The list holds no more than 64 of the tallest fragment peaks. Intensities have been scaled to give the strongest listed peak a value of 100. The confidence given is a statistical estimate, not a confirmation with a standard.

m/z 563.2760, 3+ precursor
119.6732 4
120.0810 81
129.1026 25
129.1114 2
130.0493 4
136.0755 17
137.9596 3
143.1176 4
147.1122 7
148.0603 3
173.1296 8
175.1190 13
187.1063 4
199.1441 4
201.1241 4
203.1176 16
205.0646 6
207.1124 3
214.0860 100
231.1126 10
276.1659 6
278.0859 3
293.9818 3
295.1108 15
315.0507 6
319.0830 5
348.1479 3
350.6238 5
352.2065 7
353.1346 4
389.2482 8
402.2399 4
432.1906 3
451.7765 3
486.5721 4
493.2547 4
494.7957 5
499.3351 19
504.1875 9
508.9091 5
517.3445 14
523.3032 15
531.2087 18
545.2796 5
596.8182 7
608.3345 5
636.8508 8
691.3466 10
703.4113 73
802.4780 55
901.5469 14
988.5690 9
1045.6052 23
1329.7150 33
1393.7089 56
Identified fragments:
| m/z | ion |
|---|---|
| 175.1190 | y1 |
| 276.1659 | y2 |
| 389.2482 | y3 |
| 517.3445 | y4 |
| 703.4113 | y6 |
| 352.2065 | y6^2 |
| 802.4780 | y7 |
| 901.5469 | y8 |
| 988.5690 | y9 |
| 494.7957 | y9^2 |
| 1045.6052 | y10 |
| 523.3032 | y10^2 |
| 596.8182 | y11^2 |
| 1393.7089 | y14 |
| 295.1108 | b2 |
| 499.3351 | y4-H2O |
| 1329.7150 | y14-CH4SO |
| 231.1126 | b2-CH4SO |
| 432.1906 | b5-CH4SO |
| 187.1063 | int. SV |
| 199.1441 | int. VV |
| 205.0646 | int. M[Oxidation]G |
| 120.0810 | immonium F |
Possible sequences:
  FM[Oxidation]GGSM[Oxidation]GSVVGEKITR 99%
Molecular formula: C70H118N20O24S2
Precursor mass error: -0.4 ppm
Intensity explained: 61%
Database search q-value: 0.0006
Protein: Acetyl-coenzyme A carboxylase carboxyl transferase subunit beta, chloroplastic (accD, P56765)
Taxon: Arabidopsis thaliana
Order taken from the database: F1-M2, G3-S5, G11-E12

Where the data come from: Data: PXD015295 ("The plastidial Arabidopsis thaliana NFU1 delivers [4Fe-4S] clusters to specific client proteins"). Sample source (organism): Arabidopsis thaliana. Recorded for this sample: material: seedlings; time: 14 days; extract: anti-GFP co-immunoprecipitate. Protein cleavage by trypsin. What were the spectra measured on? Q Exactive. The software merged each recognised isotope cluster into one peak at charge 1.